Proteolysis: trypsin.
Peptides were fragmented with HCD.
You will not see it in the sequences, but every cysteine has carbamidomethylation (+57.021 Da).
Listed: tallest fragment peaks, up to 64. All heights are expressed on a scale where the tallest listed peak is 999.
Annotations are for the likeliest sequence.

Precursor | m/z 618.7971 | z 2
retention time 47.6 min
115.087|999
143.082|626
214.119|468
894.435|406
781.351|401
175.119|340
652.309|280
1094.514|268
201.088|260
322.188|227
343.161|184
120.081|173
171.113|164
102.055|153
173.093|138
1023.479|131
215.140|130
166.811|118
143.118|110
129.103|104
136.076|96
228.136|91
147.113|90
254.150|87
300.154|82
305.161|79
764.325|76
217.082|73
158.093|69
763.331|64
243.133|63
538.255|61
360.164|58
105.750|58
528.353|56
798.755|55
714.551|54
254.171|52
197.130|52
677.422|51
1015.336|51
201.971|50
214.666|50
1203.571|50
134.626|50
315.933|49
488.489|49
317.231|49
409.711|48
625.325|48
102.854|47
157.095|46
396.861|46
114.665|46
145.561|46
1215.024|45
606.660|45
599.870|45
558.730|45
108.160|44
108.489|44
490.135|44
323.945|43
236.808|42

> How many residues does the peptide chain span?
Peptide length = 10 residues.

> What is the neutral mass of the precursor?
A neutral mass of 1235.580 Da follows from (m/z − 1.00728) × 2.

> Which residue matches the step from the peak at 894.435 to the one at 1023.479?
The residue matching the gap of 129.044 is glutamate (E), residue mass 129.043.

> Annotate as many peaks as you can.
175.119 -> y1 | 322.188 -> y2 | 652.309 -> y5 | 781.351 -> y6 | 894.435 -> y7 | 1023.479 -> y8 | 1094.514 -> y9 | 143.082 -> b1 | 214.119 -> b2 | 343.161 -> b3 | 158.093 -> y1-NH3 | 305.161 -> y2-NH3 | 764.325 -> y6-NH3 | 115.087 -> a1 | 173.093 -> internal AE-CO | 201.088 -> internal AE | 215.140 -> internal EL-CO | 217.082 -> internal SE | 243.133 -> internal EL | 102.055 -> imm(E) | 120.081 -> imm(F)

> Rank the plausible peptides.
[+43.0058]-VAELENSEFR (almost certain, 99%)

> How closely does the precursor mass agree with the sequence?
m/z (calc) = 618.7964; error = +1.1 ppm.

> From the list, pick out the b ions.
b1, b2 and b3.

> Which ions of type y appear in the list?
y1, y2, y5, y6, y7, y8 and y9.